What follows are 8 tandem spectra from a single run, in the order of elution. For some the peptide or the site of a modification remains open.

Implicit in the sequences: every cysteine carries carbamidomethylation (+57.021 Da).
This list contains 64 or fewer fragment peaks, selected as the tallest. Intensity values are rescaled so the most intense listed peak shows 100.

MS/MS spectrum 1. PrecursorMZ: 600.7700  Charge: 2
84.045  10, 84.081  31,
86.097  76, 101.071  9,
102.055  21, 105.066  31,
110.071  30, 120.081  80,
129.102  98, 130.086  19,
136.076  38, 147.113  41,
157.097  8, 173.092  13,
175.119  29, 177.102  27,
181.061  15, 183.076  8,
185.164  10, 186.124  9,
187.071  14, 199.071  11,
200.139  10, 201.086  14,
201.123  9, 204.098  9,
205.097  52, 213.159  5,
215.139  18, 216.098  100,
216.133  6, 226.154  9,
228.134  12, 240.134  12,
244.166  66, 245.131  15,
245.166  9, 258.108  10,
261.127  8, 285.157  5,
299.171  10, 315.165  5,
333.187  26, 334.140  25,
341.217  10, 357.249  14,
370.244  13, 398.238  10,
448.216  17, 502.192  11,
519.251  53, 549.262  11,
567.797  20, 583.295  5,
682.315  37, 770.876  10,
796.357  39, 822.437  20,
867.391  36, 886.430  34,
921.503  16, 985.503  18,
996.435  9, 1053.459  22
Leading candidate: FGAENYADASR
Conf.: 0.70
Close rivals: FGEANYADASR, probability 0.30
Two adjacent residues could be the other way round.
Marked peaks (top candidate): 120.081 [F immonium], 519.251 [y5], 205.097 [b2], 796.357 [y7], 136.076 [Y immonium], 682.315 [y6], 175.119 [y1], 177.102 [a2], 333.187 [y3], 1053.459 [y10], 102.055 [E immonium], 448.216 [y4], 502.192 [b5-NH3], 84.045 [E-H2O immonium], 258.108 [internal GAE], 996.435 [y9]

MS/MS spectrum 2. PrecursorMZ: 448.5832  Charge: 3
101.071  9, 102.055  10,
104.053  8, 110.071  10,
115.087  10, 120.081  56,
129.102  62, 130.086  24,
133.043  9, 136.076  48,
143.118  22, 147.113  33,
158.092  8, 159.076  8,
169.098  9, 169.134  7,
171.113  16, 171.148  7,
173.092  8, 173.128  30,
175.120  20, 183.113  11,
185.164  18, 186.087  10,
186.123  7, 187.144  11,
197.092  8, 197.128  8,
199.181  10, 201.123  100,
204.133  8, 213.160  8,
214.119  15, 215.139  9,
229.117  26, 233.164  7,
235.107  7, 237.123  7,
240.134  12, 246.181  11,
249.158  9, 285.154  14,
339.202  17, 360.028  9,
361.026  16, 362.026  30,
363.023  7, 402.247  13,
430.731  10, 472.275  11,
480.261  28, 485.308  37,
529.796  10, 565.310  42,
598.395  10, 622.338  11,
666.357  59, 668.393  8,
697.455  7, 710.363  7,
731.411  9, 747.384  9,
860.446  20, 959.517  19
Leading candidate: VNAVVEELRGEK as its M+1 isotope
Conf.: 0.99
Stretches of unproven order: E7-E11
Marked peaks: 129.102 [y1-H2O], 565.310 [y10++], 147.113 [y1], 480.261 [y8++], 130.086 [y1-NH3], 860.446 [y7], 959.517 [y8], 214.119 [b2], 285.154 [b3], 622.338 [y11++], 430.731 [y7++], 102.055 [E immonium], 529.796 [y9++], 731.411 [y6], 197.092 [b2-NH3], 186.123 [a2]

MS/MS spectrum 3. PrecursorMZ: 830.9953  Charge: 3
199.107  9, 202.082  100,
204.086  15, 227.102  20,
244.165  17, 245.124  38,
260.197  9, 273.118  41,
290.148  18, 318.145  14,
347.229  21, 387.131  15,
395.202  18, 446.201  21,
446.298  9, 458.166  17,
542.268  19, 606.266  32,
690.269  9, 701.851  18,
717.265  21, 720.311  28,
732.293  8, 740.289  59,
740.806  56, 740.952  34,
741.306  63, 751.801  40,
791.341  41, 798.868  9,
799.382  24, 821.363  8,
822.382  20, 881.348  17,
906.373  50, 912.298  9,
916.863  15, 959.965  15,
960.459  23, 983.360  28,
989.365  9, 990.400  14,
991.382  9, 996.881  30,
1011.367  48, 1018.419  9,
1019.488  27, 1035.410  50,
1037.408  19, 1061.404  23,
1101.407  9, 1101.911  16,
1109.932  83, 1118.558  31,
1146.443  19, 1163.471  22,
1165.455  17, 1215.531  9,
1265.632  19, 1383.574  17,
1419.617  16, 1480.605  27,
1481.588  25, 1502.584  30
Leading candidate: unassigned

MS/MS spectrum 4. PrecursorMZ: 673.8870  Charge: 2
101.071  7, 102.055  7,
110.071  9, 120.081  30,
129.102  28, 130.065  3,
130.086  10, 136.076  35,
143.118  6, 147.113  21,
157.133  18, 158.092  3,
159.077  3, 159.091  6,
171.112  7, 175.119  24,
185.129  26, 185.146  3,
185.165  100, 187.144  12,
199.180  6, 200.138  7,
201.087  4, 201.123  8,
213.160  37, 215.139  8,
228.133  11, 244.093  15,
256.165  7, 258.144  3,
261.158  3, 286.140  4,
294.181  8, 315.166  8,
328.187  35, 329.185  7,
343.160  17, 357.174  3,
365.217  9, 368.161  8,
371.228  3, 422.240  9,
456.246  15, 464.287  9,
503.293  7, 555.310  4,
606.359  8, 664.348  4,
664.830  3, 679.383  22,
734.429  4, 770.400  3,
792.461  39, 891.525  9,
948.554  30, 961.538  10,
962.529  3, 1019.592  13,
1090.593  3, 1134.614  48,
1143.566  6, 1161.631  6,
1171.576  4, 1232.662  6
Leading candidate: IAAENLQALFQK as its M+1 isotope
Conf.: 0.90
Stretches of unproven order: N5-L6, A8-L9, F10-Q11
Marked peaks: 120.081 [F immonium], 129.102 [y1-H2O], 185.129 [b2], 147.113 [y1], 157.133 [a2], 130.086 [y1-NH3], 961.538 [y8], 422.240 [y3], 606.359 [y5], 256.165 [b3], 101.071 [Q immonium], 102.055 [E immonium], 1161.631 [y10], 1232.662 [y11], 734.429 [y6], 1090.593 [y9], 258.144 [y2-NH3]

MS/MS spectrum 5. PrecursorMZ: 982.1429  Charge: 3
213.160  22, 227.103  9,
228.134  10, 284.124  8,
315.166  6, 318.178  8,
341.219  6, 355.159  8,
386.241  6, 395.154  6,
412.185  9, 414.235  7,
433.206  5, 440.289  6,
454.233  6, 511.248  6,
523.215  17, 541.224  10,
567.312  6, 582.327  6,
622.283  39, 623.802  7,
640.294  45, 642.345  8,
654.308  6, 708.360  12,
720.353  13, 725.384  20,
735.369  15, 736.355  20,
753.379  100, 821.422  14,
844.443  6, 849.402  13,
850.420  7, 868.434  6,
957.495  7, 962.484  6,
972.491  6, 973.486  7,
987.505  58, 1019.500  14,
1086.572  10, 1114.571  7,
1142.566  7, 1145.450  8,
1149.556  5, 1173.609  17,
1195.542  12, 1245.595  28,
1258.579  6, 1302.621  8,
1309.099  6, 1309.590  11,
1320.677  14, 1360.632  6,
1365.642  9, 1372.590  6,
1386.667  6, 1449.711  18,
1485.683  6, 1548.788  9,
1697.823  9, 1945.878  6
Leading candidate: LVLNLGYSHPVEMEDPEGLESTVDGNK as its M+2 isotope
Conf.: 0.99
Stretches of unproven order: L1-V2, G6-H9, P10-E14, P16-E17, S21-V23, G25-K27
Marked peaks: 1245.595 [y12], 213.160 [b2], 1019.500 [y10], 849.402 [y8], 720.353 [y7], 1195.542 [y22++], 1309.590 [y24++ isotope], 1365.642 [y25++], 1697.823 [b15], 318.178 [y3], 284.124 [internal PEG], 1945.878 [y18], 341.219 [internal LNL], 1360.632 [y13], 1309.099 [y24++], 962.484 [y9], 440.289 [b4], 433.206 [y4]

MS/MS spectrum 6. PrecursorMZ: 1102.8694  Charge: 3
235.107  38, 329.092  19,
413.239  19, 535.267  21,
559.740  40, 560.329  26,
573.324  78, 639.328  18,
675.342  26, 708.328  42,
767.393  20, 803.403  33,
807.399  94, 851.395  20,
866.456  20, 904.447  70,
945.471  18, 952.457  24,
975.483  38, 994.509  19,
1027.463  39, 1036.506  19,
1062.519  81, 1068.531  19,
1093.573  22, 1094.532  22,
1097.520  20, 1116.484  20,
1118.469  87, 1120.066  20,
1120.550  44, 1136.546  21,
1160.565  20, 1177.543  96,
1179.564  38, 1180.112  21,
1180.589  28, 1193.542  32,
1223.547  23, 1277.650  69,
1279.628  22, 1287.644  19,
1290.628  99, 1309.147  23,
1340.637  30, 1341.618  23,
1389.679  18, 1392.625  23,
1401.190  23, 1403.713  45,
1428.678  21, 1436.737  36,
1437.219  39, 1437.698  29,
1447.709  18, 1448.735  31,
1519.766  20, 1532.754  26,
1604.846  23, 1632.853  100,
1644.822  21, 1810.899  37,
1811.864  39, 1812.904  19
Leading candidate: AYAQANDTINAANKQAQEILDSATQDANSIR as its M+1 isotope
Conf.: 0.30
Close rivals: AYAQANDTINAAN[Deamidated]KQAQEILDSATQDANSIR, probability 0.20; AYAQAN[Deamidated]DTINAANKQAQEILDSATQDANSIR, probability 0.15; AYAQANDTIN[Deamidated]AANKQAQEILDSATQDANSIR, probability 0.10; something unlisted, probability 0.25
Either deamidation, or the instrument picked a heavier isotope.
Marked peaks (top candidate): 1290.628 [y12], 1177.543 [y11], 1062.519 [y10], 904.447 [y8], 1277.650 [y24-H2O++], 1403.713 [y13], 975.483 [y9], 235.107 [b2], 803.403 [y7], 1532.754 [y14], 675.342 [y6], 1401.190 [y26++], 1428.678 [b14-H2O], 1116.484 [b11-NH3], 994.509 [y18++]

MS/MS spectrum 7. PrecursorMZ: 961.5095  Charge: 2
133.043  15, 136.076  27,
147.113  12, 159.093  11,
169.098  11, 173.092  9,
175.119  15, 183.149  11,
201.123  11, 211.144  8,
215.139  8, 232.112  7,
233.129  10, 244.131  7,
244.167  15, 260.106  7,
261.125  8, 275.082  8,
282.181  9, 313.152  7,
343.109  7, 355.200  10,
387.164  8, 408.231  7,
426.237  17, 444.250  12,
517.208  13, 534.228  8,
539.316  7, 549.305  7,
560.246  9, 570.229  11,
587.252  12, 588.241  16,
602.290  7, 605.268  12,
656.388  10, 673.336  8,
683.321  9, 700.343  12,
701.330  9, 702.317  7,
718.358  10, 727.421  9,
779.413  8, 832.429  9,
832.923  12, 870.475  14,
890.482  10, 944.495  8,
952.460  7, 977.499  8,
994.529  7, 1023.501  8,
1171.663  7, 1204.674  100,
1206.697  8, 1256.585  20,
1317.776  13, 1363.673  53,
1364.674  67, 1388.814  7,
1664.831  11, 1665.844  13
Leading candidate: TAASLIPIMQDIQAEYR as its M+2 isotope
Conf.: 0.80
Close rivals: something unlisted, probability 0.20
Marked peaks: 1364.674 [y11 isotope], 1363.673 [y11], 136.076 [Y immonium], 426.237 [b5-H2O], 175.119 [y1], 444.250 [b5], 173.092 [b2], 673.336 [y11-H2O++], 779.413 [y6], 539.316 [b6-H2O], 244.131 [b3], 313.152 [b4-H2O]

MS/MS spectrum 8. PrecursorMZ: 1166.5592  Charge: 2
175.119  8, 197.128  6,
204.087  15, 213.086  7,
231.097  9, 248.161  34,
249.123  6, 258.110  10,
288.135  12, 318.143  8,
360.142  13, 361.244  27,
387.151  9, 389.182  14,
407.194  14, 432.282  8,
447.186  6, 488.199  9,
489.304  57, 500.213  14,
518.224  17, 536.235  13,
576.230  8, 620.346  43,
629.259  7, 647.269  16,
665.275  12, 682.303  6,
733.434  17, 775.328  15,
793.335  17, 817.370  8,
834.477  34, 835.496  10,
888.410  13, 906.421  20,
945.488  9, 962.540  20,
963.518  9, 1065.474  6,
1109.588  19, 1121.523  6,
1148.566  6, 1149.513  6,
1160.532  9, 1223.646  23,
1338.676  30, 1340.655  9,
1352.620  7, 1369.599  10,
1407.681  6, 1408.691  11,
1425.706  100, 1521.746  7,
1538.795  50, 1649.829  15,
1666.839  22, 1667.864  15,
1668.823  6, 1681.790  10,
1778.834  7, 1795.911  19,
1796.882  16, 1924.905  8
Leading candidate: ASFTEEQLSDNFQTLMGAITK as its M+1 isotope
Conf.: 0.99
Stretches of unproven order: A1-T4, T20-K21
Marked peaks: 1425.706 [y13], 489.304 [y5], 1538.795 [y14], 620.346 [y6], 834.477 [y8], 248.161 [y2], 1338.676 [y12], 361.244 [y3], 1223.646 [y11], 1666.839 [y15], 962.540 [y9], 906.421 [b8], 1109.588 [y10], 1795.911 [y16], 733.434 [y7], 518.224 [b5-H2O], 793.335 [b7], 647.269 [b6-H2O], 775.328 [b7-H2O], 1649.829 [y15-NH3], 389.182 [b4-H2O], 407.194 [b4], 360.142 [internal TEE], 888.410 [b8-H2O], 536.235 [b5], 288.135 [b3-H2O], 665.275 [b6], 1408.691 [y13-NH3], 258.110 [internal EQ], 1369.599 [b12], 488.199 [internal TEEQ], 387.151 [internal EEQ], 231.097 [internal TE], 432.282 [y4], 1924.905 [y17], 1521.746 [y14-NH3], 1778.834 [y16-NH3], 213.086 [internal TE-H2O], 1407.681 [y13-H2O], 249.123 [internal FT], 1121.523 [y20-H2O++]

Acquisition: Protease for the digest: trypsin.